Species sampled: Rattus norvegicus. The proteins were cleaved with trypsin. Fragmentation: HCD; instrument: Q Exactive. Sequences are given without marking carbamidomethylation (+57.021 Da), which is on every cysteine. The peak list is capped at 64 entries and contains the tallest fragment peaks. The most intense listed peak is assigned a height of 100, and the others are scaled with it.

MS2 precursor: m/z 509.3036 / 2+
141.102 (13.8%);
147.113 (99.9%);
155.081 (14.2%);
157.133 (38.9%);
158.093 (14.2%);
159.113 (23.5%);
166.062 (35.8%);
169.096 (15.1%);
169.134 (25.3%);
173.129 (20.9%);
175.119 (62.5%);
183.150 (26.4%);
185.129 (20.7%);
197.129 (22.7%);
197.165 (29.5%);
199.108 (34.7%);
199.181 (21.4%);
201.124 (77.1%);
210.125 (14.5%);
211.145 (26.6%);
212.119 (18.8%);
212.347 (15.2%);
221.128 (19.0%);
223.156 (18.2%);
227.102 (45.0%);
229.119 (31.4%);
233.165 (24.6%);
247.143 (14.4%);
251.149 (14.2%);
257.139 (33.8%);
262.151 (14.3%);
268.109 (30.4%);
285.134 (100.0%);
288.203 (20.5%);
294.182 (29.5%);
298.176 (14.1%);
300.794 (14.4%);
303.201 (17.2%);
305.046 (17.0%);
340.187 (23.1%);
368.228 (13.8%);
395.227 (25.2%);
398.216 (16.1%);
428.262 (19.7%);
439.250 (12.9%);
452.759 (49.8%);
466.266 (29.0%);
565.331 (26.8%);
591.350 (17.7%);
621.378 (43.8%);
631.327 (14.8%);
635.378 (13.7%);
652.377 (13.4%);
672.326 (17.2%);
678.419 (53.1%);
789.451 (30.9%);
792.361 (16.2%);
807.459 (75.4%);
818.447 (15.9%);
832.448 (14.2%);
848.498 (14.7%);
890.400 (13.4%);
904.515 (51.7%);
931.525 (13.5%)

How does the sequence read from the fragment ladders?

The precursor's neutral mass is 1016.593 Da, given m/z 509.3036 and charge 2+.

y ladder (C-terminus first), start = water + proton (19.018):
y1 147.113: +128.095 = K
y? 303.201: +156.088 = a mass that would fit R, or G + V
y? 466.266: +163.065 = Y
y? 565.331: +99.065 = V
y? 678.419: +113.088 = L/I
y? 807.459: +129.040 = E
y? 904.515: +97.056 = P
The whole peptide (MH+) lies 113.08 above the last y ion, matching L/I

b-ion ladder, read starting at the N-terminus, from a single proton (1.007):
b2 211.145: +210.138 = a mass that would fit L/I + P
b3 340.187: +129.042 = E

The steps fix LPELVY{156.088}K, where a mass stands for residues that they leave open. Mass does not tell L from I, so L stands for either.

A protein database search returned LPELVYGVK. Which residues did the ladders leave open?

The gap of 156.088 is GV, calculated 156.090.
Total: 1016.591 Da calculated, 1016.593 Da from the precursor.

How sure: confident
Fragment assignments:
* 147.113 = y1
* 807.459 = y7
* 678.419 = y6
* 904.515 = y8
* 452.759 = y8(2+)
* 789.451 = y7-H2O
* 466.266 = y4
* 565.331 = y5
* 211.145 = b2
* 183.150 = a2
* 395.227 = y7-H2O(2+)
* 340.187 = b3
* 303.201 = y3